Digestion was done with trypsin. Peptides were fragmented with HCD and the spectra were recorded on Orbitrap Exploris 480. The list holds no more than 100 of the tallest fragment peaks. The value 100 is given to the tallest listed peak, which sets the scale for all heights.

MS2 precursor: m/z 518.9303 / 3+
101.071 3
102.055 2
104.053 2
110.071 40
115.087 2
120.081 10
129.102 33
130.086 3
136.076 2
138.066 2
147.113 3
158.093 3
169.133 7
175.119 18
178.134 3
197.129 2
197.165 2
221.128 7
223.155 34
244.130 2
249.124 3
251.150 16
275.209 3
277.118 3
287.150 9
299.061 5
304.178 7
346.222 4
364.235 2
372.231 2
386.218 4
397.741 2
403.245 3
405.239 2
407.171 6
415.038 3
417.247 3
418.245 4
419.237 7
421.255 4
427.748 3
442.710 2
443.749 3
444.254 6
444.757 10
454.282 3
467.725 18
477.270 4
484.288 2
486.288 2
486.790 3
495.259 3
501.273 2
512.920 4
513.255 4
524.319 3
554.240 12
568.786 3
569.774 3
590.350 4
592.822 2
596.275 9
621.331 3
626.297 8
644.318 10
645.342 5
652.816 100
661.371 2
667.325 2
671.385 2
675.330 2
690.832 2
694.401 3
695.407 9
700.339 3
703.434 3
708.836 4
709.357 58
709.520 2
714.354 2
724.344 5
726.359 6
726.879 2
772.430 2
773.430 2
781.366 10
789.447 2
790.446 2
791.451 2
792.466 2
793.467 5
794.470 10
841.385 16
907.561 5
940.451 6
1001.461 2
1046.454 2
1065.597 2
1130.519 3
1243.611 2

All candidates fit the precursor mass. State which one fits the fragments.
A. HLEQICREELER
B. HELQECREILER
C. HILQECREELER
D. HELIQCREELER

C. Count the b and y ions that match: 11 for A, 5 for B, 13 for C and 9 for D.

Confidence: 99%
Explained peaks:
* 101.071 = imm. Q
* 102.055 = imm. E
* 110.071 = imm. H
* 158.093 = y1-NH3
* 175.119 = y1
* 223.155 = a2
* 251.150 = b2
* 346.222 = b3-H2O
* 364.235 = b3
* 417.247 = y3
* 467.725 = y7^2
* 512.920 = prec-H2O^3
* 513.255 = prec-NH3^3
* 569.774 = b9^2
* 596.275 = y9^2
* 621.331 = b5
* 652.816 = y10^2
* 675.330 = y5
* 690.832 = b11^2
* 709.357 = y11^2
* 724.344 = b6
* 1046.454 = y8-NH3
Probably co-isolated: KLLHSFQLLSDKK, 3+, precursor 519.64. Ions: y1 147.113, y2 275.209, y4 477.270, y5 590.350, y6 703.434, y9 1065.597